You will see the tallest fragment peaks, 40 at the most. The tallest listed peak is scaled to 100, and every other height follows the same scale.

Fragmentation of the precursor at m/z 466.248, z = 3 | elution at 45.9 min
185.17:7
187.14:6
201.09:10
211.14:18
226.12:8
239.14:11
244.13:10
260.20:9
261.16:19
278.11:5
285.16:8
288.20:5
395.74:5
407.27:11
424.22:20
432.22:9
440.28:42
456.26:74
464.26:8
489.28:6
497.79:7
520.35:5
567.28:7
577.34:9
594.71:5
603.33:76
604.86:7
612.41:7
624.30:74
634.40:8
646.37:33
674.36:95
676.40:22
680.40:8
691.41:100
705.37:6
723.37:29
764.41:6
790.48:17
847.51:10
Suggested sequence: RALDFAVGE(+14.02)YNK
Match probability: 90%
Next best: none found
Modified residues: methylation on E9; Molecular formula: C63H97N17O19; Monoisotopic mass: 1395.7147 Da; Cleavages seen: 7 of 11; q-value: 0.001; Organism: Homo sapiens
Matched peaks:
- y2+, 261.16
- y3+, 424.22
- y4+, 567.28
- y5+, 624.30
- y6+, 723.37
- b4+, 456.26
- b5+, 603.33
- b6+, 674.36
- y2-NH3+, 244.13
- a6+, 646.37
- int(GE(+14.02)), 201.09
- int(YN), 278.11

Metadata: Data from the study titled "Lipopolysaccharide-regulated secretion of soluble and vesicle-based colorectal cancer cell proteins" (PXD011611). Derived from Homo sapiens. Sample conditions: health: colorectal cancer. The protease here was trypsin. Instrument: Q Exactive, HCD.